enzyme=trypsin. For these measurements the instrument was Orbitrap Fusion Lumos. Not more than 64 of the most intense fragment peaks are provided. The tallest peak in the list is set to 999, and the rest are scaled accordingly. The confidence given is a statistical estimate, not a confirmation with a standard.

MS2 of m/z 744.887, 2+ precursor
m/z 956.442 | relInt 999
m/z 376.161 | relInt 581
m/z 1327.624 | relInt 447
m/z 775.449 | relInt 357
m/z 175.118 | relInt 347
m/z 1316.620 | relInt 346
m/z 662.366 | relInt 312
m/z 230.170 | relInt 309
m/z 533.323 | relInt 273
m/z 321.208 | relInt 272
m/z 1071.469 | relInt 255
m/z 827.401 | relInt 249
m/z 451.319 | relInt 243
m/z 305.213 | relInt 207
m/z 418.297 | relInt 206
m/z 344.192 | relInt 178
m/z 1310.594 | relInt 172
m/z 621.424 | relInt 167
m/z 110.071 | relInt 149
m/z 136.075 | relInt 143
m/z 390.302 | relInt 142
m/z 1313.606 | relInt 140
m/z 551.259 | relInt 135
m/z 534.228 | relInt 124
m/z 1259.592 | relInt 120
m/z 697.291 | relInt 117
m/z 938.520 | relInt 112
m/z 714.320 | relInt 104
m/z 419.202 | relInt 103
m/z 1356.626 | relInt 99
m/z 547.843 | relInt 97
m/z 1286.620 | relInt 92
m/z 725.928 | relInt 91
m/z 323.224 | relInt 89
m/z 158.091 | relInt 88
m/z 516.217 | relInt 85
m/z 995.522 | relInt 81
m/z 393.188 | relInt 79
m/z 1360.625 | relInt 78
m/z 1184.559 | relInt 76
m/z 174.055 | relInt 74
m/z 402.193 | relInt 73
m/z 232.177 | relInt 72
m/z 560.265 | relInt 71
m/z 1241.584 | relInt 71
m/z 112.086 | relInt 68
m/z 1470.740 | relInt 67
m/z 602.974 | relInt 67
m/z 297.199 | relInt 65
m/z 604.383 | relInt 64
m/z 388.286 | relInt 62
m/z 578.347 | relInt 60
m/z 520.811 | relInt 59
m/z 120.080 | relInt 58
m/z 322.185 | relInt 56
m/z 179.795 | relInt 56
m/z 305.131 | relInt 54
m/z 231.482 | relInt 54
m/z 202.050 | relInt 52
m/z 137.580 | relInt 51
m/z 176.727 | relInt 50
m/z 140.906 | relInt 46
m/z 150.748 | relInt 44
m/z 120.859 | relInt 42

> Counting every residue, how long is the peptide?
It contains 9 residues.

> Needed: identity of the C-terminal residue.
Arginine (R)

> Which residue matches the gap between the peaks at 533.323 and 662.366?
The interval measures 129.043 and matches glutamate (E), residue mass 129.043.

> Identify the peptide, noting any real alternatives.
- [TMTpro]-LDELYGTW[Dioxidation]R [probable, 90%]

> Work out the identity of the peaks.
175.118: y1 | 393.188: y2 | 551.259: y4 | 714.320: y5 | 827.401: y6 | 956.442: y7 | 1071.469: y8 | 418.297: b1 | 533.323: b2 | 662.366: b3 | 775.449: b4 | 938.520: b5 | 158.091: y1-NH3 | 376.161: y2-NH3 | 534.228: y4-NH3 | 697.291: y5-NH3 | 390.302: a1 | 112.086: Imm-R-NH3 | 136.075: Imm-Y | 305.213: tag ion